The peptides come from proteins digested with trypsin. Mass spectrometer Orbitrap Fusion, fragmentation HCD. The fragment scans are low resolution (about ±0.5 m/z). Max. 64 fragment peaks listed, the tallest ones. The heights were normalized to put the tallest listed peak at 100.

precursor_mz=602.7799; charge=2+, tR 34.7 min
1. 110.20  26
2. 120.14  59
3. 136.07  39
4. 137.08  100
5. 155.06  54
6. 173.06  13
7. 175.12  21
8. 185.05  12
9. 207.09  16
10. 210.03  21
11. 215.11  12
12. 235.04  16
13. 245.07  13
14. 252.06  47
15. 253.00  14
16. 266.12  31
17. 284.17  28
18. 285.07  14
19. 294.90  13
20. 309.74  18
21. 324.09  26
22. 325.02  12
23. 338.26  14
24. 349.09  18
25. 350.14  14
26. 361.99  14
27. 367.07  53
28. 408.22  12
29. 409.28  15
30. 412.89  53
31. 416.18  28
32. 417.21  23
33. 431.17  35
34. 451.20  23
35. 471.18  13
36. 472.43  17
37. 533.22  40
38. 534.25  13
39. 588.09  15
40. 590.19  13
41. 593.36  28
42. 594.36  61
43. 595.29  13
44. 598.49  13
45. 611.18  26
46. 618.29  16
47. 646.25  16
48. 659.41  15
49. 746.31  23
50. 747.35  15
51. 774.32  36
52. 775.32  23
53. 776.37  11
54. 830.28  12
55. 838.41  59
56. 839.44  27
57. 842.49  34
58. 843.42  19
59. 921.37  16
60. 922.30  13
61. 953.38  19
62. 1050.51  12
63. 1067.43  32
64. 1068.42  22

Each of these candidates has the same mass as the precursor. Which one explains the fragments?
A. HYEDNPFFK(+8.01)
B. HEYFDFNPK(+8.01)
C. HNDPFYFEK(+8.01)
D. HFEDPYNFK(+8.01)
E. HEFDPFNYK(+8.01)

C, sequence HNDPFYFEK(+8.01).

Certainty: confident, 99%
Peak identities:
- 120.14: immonium F
- 136.07: immonium Y
- 137.08: y(1)-H2O
- 155.06: y(1)
- 235.04: b(2)-NH3
- 252.06: b(2)
- 266.12: y(2)-H2O
- 284.17: y(2)
- 349.09: b(3)-H2O
- 367.07: b(3)
- 431.17: y(3)
- 611.18: b(5)
- 746.31: a(6)
- 774.32: b(6)
- 775.32: b(6) M+1
- 838.41: y(6)
- 839.44: y(6) M+1
- 921.37: b(7)
- 953.38: y(7)
- 1050.51: b(8) or y(8)-NH3
- 1067.43: y(8)
- 1068.42: y(8) M+1